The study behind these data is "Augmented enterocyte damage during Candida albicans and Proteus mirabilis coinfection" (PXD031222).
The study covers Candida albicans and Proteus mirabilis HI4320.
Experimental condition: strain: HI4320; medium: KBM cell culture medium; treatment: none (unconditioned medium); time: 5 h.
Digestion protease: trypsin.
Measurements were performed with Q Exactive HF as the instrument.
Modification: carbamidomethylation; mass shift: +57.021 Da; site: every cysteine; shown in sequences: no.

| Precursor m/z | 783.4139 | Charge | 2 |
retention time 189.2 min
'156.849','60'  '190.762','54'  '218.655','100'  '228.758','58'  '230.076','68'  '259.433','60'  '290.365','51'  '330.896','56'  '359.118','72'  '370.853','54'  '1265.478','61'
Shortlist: {"NDEALELLFNFLK": "60%"}
Observed mass: 1564.813 Da
Ion assignments:
230.076  b2
359.118  b3